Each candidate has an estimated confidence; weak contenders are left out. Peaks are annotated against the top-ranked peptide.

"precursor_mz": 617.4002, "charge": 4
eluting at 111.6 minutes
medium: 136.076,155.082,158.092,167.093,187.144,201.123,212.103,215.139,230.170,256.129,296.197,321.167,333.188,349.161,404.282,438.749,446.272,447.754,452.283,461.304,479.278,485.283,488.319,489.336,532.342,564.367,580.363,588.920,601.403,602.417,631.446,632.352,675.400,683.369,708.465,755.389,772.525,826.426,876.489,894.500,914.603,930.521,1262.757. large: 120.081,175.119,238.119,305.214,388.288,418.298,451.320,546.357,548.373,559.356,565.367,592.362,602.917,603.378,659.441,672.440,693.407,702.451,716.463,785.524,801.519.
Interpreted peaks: y1 (175.119) | y4 (488.319) | y5 (601.403) | y6 (702.451) | y7 (801.519) | y8 (914.603) | y12 (1262.757) | b1 (418.298) | b2 (489.336) | b3 (546.357) | b4 (659.441) | b5 (772.525) | b6 2+ (602.917) | b9 2+ (708.465) | y1-NH3 (158.092) | a4 (631.446) | internal PGG (212.103) | internal PGGH (349.161) | intact tag (305.214)
Putative peptide: (+304.21)-LAGLLK(+304.21)PGGHLVTLVTLR [very high]
Share of listed intensity explained: 35%; Cleavages seen: 13 of 17; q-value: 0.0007; Protein: Similar to indolethylamine N-methyltransferase, isoform CRA_a (Inmt, A6K0X3); Location: 184-201; Organism: Rattus norvegicus; Order not fixed by the main ion series: P7-G9, V15-L17

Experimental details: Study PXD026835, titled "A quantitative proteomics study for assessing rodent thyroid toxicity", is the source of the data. Organism of origin: Rattus norvegicus. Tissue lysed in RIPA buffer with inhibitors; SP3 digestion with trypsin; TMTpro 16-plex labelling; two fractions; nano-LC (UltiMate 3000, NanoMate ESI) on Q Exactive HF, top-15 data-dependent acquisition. Conditions of this sample: strain: Wistar (RjHan:WI), male; material: liver; fraction: 1. Protein cleavage by trypsin. Measured on Q Exactive HF (HCD).